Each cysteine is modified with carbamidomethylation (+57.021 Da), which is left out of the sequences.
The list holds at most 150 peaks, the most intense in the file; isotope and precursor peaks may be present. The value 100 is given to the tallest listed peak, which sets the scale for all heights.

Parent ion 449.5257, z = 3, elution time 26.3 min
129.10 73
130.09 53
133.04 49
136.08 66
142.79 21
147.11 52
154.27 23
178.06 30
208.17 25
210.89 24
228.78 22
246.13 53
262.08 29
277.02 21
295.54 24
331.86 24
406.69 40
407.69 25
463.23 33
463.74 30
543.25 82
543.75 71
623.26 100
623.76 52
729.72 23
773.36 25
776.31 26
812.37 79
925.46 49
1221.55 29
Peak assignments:
- y(1) +K, 147.11
- y(6), 812.37
- y(6)++, 406.69
- y(7) +I, 925.46
- y(7)++, 463.23
- y(8)++ +C, 543.25
- y(9)++ +C, 623.26
- b(2) +TC, 262.08
- y(1)-H2O, 129.10
- y(1)-NH3, 130.09
- imm(C(cam)), 133.04
- imm(Y), 136.08
- y(7)++ M+1, 463.74
- y(8)++ M+1, 543.75
- y(9)++ M+1, 623.76
Best hit: TCCICREGYK, 99%
Formula: C53H87N17O18S3; Precursor error: -1.8 ppm; Share of listed intensity explained: 68%; Backbone bonds with an ion: 5 of 9; Observed mass: 1345.555 Da; Peptide ends: one end was not made by the enzyme; Residues the ladder does not order: C5-Y9

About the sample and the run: The peptides result from digestion with trypsin. The spectra come from Orbitrap Exploris 480, and fragmentation was by HCD.